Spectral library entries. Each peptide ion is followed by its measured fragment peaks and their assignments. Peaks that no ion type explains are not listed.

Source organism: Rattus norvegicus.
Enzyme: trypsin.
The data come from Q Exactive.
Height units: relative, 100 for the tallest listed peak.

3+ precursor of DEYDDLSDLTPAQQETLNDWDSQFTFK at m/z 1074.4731
245.076; 56 <b2>
294.182; 36 <y2>
297.155; 56 <internal-PAQ>
344.147; 16 <internal-DDL>
390.128; 12 <b3-H2O>
394.125; 41 <internal-YDD>
395.230; 35 <y3>
408.142; 28 <b3>
425.216; 31 <internal-PAQQ>
505.154; 15 <b4-H2O>
523.170; 15 <b4>
542.298; 39 <y4>
554.258; 28 <internal-PAQQE>
620.181; 18 <b5-H2O>
638.193; 25 <b5>
655.306; 24 <internal-PAQQET>
670.355; 21 <y5>
723.284; 14 <a6>
751.280; 26 <b6>
757.392; 82 <y6>
872.410; 52 <y7>
1058.492; 89 <y8>
1173.523; 49 <y9>
1287.565; 100 <y10>
1400.630; 55 <y11>
1501.686; 58 <y12>
1630.737; 47 <y13>
Posterior probability: 0.99

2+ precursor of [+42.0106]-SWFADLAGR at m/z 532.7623
120.081; 21 <immonium F>
159.092; 100 <immonium W>
175.119; 9 <y1>
232.141; 7 <y2>
286.152; 4 <y3-NH3>
298.118; 40 <b2-H2O>
303.177; 10 <y3>
316.128; 10 <b2>
416.262; 29 <y4>
463.200; 5 <b3>
602.326; 65 <y6>
749.393; 56 <y7>
Posterior probability: 0.99

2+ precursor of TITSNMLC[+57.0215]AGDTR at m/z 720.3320
175.119; 8 <y1>
187.144; 100 <a2>
215.139; 25 <b2>
276.167; 44 <y2>
303.130; 8 <internal-TSN>
316.186; 10 <b3>
448.213; 6 <y4>
519.248; 13 <y5>
679.283; 38 <y6>
792.363; 35 <y7>
923.400; 8 <y8>
1037.435; 17 <y9>
1124.480; 29 <y10>
1225.523; 63 <y11>
Posterior probability: 0.99